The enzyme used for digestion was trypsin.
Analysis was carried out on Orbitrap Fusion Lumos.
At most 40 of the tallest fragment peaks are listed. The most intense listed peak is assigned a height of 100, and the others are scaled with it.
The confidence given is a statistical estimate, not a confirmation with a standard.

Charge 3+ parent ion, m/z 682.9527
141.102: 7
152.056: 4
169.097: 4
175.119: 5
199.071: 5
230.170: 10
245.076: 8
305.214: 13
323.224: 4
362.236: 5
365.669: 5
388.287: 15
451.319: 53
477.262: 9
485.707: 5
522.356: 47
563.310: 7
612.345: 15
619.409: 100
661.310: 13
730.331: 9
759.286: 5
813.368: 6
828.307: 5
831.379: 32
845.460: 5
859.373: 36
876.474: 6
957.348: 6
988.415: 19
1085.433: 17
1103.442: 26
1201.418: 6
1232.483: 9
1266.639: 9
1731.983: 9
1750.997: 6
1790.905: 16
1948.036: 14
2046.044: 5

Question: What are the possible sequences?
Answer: [TMTpro]-GDS[Phospho]DS[Phospho]EEDEPAK[TMTpro] 0.99

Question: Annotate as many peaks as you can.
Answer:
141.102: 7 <int(PA-CO)>
152.056: 4 <n/a>
169.097: 4 <int(PA)>
175.119: 5 <n/a>
199.071: 5 <n/a>
230.170: 10 <n/a>
245.076: 8 <int(ED)>
305.214: 13 <cleaved tag>
323.224: 4 <n/a>
362.236: 5 <b1+>
365.669: 5 <n/a>
388.287: 15 <n/a>
451.319: 53 <y1+>
477.262: 9 <b2+>
485.707: 5 <n/a>
522.356: 47 <y2+>
563.310: 7 <n/a>
612.345: 15 <n/a>
619.409: 100 <y3+>
661.310: 13 <b4-H3PO4+>
730.331: 9 <n/a>
759.286: 5 <b4+>
813.368: 6 <n/a>
828.307: 5 <b5-H3PO4+>
831.379: 32 <n/a>
845.460: 5 <y5-H2O+>
859.373: 36 <n/a>
876.474: 6 <n/a>
957.348: 6 <b6-H3PO4+>
988.415: 19 <n/a>
1085.433: 17 <n/a>
1103.442: 26 <n/a>
1201.418: 6 <b8-H3PO4+>
1232.483: 9 <n/a>
1266.639: 9 <n/a>
1731.983: 9 <n/a>
1750.997: 6 <n/a>
1790.905: 16 <n/a>
1948.036: 14 <n/a>
2046.044: 5 <n/a>

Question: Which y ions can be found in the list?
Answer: y1, y2 and y3.

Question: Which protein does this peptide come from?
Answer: Papillary Renal Cell carcinoma (Translocation-associated) (Prcc, Q9EQC8), residues 155 to 166.

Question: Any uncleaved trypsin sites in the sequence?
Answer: No site was missed.